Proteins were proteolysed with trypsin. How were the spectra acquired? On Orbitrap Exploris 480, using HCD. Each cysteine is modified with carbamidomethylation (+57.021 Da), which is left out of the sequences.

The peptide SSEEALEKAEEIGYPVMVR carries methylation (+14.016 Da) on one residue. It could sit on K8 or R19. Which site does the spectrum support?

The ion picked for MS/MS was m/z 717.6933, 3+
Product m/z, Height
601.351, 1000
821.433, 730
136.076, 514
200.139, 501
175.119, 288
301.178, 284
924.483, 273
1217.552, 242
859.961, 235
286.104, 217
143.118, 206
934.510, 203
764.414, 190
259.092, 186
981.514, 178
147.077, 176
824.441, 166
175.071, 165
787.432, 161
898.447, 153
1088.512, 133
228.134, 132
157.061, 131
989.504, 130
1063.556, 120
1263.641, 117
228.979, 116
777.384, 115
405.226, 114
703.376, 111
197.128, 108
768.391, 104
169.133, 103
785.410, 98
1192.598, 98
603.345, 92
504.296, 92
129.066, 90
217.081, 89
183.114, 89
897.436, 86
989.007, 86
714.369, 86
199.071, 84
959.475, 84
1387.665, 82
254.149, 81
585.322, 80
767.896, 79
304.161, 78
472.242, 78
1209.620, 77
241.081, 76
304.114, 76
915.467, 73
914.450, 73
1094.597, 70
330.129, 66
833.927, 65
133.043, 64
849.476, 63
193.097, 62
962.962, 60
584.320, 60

Modification at K8 explains y1 at 175.119, y5 at 601.351 and y7 at 821.433; modification at R19 does not. Result: site K8, SSEEALEK[+14.0157]AEEIGYPVMVR.

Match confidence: 85%
What each peak is:
175.119 → y1
405.226 → y3
504.296 → y4
601.351 → y5
301.178 → y5++
764.414 → y6
821.433 → y7
934.510 → y8
1063.556 → y9
1192.598 → y10
1263.641 → y11
703.376 → y12++
767.896 → y13++
824.441 → y14++
859.961 → y15++
924.483 → y16++
989.007 → y17++
175.071 → b2
304.114 → b3
959.475 → b9
1088.512 → b10
1217.552 → b11
1387.665 → b13
584.320 → y5-NH3
915.467 → y16-H2O++
157.061 → b2-H2O
286.104 → b3-H2O
147.077 → a2
169.133 → int(PV-CO)
197.128 → int(PV)
199.071 → int(SE-H2O)
217.081 → int(SE)
241.081 → int(EE-H2O)
259.092 → int(EE)
330.129 → int(EEA)
472.242 → int(EK[+14.0157]AE)
136.076 → imm(Y)
989.504 → y17++ 13C